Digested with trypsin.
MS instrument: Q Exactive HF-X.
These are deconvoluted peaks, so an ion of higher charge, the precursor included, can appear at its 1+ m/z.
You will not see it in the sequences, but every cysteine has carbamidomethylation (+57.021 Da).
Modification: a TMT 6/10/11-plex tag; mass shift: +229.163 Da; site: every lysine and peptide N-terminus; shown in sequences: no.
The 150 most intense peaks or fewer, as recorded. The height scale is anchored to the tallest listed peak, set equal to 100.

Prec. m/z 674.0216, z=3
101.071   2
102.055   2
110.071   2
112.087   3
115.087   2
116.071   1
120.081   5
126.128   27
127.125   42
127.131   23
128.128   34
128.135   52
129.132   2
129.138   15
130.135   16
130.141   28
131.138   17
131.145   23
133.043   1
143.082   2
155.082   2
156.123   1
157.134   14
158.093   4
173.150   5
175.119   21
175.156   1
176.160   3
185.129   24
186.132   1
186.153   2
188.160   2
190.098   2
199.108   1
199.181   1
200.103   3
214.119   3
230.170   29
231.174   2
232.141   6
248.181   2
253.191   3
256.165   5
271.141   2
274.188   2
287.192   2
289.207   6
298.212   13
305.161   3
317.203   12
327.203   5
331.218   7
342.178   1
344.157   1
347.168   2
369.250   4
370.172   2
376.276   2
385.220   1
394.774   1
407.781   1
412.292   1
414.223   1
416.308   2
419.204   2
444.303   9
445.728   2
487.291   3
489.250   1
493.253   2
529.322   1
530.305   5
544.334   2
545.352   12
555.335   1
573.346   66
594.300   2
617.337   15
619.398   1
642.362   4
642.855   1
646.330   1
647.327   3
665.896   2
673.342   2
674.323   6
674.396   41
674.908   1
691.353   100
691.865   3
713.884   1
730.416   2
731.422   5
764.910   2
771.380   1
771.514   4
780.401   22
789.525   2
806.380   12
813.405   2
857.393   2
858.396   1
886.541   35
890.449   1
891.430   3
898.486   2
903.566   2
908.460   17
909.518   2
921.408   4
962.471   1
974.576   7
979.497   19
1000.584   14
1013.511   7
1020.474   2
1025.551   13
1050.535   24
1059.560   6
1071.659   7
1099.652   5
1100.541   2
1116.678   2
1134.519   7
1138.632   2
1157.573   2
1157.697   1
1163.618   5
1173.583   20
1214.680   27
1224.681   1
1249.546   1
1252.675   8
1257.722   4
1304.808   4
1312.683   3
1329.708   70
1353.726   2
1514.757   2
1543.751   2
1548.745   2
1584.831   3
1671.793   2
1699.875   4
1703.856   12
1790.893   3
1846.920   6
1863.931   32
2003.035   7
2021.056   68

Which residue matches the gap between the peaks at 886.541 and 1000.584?
Gap of 114.043 observed, consistent with residue mass 114.043 for asparagine (N).

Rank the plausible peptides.
SPKDNVDDPTGNFR
Estimated confidence: 99%

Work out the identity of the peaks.
y6 at 691.353; b8 at 1329.708; reporter at 128.135; reporter at 127.125; b4 at 886.541; reporter at 128.128; intact tag at 230.170; reporter at 130.141; reporter at 126.128; b7 at 1214.680; reporter at 127.131; reporter at 131.145; y1 at 175.119; reporter at 131.138; reporter at 130.135; reporter at 129.138; b5 at 1000.584; y7 at 806.380; b1 at 317.203; y13 at 1703.856; y10 at 1134.519; a6 at 1071.659; a1 at 289.207; imm F at 120.081; b6 at 1099.652; y8 at 921.408; y1-NH3 at 158.093; b3 at 771.514; y2-NH3 at 305.161; b8-NH3 at 1312.683; b11 at 1584.831; imm R-NH3 at 112.087; y4 at 493.253; reporter at 129.132; y9 at 1020.474; intact tag isotope at 231.174; y3-NH3 at 419.204; internal PKDNVD at 898.486; internal PTGN at 370.172; y5 at 594.300; y11 at 1249.546; b9^2 at 713.884

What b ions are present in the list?
b1, b3, b4, b5, b6, b7, b8, b9 and b11.

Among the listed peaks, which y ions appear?
y1, y4, y5, y6, y7, y8, y9, y10, y11 and y13.

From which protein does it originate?
Vesicular integral-membrane protein VIP36 (LMAN2, Q12907), residues 301 to 314.